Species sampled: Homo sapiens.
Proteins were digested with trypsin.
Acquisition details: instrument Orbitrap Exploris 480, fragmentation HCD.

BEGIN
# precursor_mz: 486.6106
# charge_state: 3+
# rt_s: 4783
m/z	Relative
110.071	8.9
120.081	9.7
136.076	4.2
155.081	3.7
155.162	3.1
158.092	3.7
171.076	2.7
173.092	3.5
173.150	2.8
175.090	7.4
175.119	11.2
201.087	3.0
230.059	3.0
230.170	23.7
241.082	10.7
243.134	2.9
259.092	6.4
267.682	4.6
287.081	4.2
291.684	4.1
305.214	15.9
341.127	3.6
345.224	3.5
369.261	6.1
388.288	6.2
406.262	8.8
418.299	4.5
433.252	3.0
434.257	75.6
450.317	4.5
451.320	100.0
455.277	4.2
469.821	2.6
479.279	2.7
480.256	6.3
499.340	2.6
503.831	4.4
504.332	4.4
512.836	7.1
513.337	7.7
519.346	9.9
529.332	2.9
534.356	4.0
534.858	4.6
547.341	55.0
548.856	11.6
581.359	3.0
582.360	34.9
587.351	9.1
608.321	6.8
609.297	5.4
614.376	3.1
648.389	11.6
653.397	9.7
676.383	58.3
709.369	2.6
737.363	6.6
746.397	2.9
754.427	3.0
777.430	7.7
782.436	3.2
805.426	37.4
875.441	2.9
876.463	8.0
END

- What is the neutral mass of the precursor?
  1456.810 Da, the result of (m/z minus 1.00728) times 3.

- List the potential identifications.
  [TMTpro]-EIEEAMK[TMTpro]
Confidence: confident, 99%

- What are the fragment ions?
  173.092 → int EA-28
201.087 → int EA
241.082 → int EE-18
243.134 → int IE
259.092 → int EE
291.684 → y2^2
305.214 → tag ion
406.262 → a1
434.257 → b1
451.320 → y1
519.346 → a2
529.332 → b2-18
547.341 → b2
582.360 → y2
648.389 → a3
653.397 → y3
676.383 → b3
777.430 → a4
782.436 → y4
805.426 → b4
876.463 → b5
Probable co-eluting peptide: [TMTpro]-SSEEIESAFR (3+), giving y1 175.119, b2 479.279, y4 480.256, b3 608.321, y5 609.297, b4 737.363